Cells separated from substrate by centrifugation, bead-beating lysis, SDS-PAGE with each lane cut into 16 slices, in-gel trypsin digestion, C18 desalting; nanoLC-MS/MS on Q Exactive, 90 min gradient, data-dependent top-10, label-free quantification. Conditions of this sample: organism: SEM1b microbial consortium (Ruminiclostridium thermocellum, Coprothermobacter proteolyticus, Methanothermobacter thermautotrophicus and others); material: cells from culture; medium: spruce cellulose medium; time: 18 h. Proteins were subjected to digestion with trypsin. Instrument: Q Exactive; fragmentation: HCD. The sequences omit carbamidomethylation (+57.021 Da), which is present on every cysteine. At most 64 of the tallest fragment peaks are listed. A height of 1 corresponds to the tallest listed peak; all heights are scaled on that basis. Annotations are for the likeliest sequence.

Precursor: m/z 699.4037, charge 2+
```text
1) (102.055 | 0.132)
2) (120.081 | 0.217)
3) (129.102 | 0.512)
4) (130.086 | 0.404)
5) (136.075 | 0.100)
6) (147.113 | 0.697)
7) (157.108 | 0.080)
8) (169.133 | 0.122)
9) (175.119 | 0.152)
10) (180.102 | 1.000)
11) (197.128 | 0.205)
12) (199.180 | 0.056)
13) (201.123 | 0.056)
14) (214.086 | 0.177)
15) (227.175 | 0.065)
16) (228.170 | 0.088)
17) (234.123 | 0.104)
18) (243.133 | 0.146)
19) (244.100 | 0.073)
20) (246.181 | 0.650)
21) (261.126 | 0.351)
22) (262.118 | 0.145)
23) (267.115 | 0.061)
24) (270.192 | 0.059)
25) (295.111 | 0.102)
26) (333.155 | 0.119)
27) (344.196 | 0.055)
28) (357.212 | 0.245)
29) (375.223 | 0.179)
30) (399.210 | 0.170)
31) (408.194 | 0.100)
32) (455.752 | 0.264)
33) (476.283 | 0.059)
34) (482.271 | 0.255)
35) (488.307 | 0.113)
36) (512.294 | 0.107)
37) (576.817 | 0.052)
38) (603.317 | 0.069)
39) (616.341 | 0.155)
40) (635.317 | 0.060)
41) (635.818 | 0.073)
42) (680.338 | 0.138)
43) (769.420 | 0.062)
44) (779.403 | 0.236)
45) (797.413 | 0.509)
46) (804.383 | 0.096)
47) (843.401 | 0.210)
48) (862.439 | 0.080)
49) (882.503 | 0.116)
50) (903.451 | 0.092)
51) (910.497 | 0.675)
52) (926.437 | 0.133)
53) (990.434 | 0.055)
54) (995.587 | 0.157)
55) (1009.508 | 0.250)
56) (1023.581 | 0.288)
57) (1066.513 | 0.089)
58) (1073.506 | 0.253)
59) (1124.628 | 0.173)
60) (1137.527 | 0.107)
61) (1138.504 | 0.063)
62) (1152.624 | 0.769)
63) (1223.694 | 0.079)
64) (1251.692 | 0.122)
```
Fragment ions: {"y1 +K": 147.113, "y2 +V": 246.181, "y3 +E": 375.223, "y4 +I": 488.307, "b2 +RL": 270.192, "b4 +PD": 482.271, "b7 +SEV": 797.413, "b7 2+": 399.210, "b8 +L": 910.497, "b8 2+": 455.752, "b9 +I": 1023.581, "b9 2+": 512.294, "b10 +E": 1152.624, "b10 2+": 576.817, "b11 +V": 1251.692, "y1-H2O": 129.102, "y1-NH3": 130.086, "y2-H2O": 228.170, "y3-H2O": 357.212, "y11-H2O": 1223.694, "b6-H2O": 680.338, "b7-H2O": 779.403, "a7": 769.420, "a8": 882.503, "a9": 995.587, "a10": 1124.628, "int. LI-CO": 199.180, "int. LI": 227.175, "int. IE": 243.133, "immonium E": 102.055}
Peptide: RLPDSEVLIEVK
Confidence: 99%
Mods: none; Explained intensity: 60%; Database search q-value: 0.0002; Organism: Acetivibrio thermocellus; Observed mass: 1396.793 Da